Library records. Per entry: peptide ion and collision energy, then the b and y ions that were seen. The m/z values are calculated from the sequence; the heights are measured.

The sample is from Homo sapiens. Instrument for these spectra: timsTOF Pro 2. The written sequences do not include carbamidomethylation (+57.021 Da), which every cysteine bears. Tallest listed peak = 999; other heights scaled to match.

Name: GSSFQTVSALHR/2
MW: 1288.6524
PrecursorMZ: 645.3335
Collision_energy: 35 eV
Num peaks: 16
232.093 66 b3
312.178 266 y2
379.161 377 b4
425.262 287 y3
496.299 401 y4
507.220 127 b5
583.331 999 y5
608.267 169 b6
682.399 709 y6
707.336 100 b7
783.447 727 y7
794.368 263 b8
911.506 628 y8
978.489 175 b10
1058.574 100 y9
1145.606 208 y10

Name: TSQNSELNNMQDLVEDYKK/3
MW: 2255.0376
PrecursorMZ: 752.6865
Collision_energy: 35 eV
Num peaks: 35
275.208 72 y2
317.146 92 b3
391.208 63 y6++
431.188 389 b4
438.271 216 y3
447.750 107 y7++
505.264 257 y8++
518.221 138 b5
553.298 449 y4
569.293 203 y9++
634.813 288 y10++
647.263 63 b6
682.341 952 y5
691.835 399 y11++
748.856 436 y12++
760.347 192 b7
781.409 976 y6
805.398 456 y13++
869.919 522 y14++
874.390 151 b8
894.493 273 y7
913.435 692 y15++
970.457 999 y16++
988.433 346 b9
1009.520 805 y8
1034.486 713 y17++
1078.002 170 y18++
1119.474 61 b10
1137.579 427 y9
1268.619 63 y10
1362.559 12 b12
1382.662 29 y11
1475.643 75 b13
1496.705 56 y12
1609.789 64 y13

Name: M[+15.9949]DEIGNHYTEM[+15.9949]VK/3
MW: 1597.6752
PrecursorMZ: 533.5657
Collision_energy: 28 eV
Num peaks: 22
263.070 403 b2
392.112 649 b3
393.217 597 y3
393.689 567 y6++
407.163 708 b7++
462.218 679 y7++
505.196 395 b4
519.240 552 y8++
522.259 253 y4
539.219 320 b9++
547.750 626 y9++
562.218 552 b5
603.740 298 b10++
604.292 999 y10++
623.307 701 y5
668.814 879 y11++
676.261 209 b6
726.327 529 y12++
786.370 798 y6
923.429 313 y7
1037.472 358 y8
1094.494 306 y9

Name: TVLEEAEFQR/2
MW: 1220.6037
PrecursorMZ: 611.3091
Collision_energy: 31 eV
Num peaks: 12
303.178 560 y2
314.207 51 b3
443.250 306 b4
450.246 245 y3
572.293 280 b5
579.289 382 y4
650.326 556 y5
779.368 403 y6
908.411 504 y7
919.441 270 b8
1021.495 999 y8
1120.563 199 y9

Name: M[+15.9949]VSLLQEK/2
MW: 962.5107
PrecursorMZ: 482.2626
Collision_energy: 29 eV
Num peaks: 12
247.111 595 b2
276.155 383 y2
334.143 637 b3
404.214 999 y3
447.227 246 b4
517.298 650 y4
560.311 637 b5
630.382 821 y5
688.370 185 b6
717.414 931 y6
816.483 534 y7
817.412 205 b7

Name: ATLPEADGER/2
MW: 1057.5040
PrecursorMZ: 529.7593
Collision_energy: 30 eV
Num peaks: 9
361.183 601 y3
476.210 368 y4
547.247 273 y5
676.290 394 y6
698.336 142 b7
755.357 106 b8
773.342 999 y7
886.427 197 y8
987.474 157 y9

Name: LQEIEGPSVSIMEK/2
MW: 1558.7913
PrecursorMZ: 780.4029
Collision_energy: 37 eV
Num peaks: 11
242.150 671 b2
371.193 985 b3
484.277 628 b4
607.312 585 y5
890.465 657 y8
947.487 414 y9
1040.526 999 b10
1076.529 528 y10
1153.610 185 b11
1284.650 685 b12
1318.656 728 y12

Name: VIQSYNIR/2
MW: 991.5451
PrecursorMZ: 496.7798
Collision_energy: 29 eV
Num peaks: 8
341.218 217 b3
402.246 433 y3
565.309 407 y4
591.314 230 b5
652.341 800 y5
705.357 212 b6
780.400 999 y6
893.484 323 y7

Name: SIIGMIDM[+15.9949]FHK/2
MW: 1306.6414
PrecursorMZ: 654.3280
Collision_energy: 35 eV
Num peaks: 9
371.229 712 b4
431.240 485 y3
578.276 999 y4
693.302 841 y5
806.387 574 y6
877.416 109 b8
937.427 277 y7
994.448 979 y8
1107.533 99 y9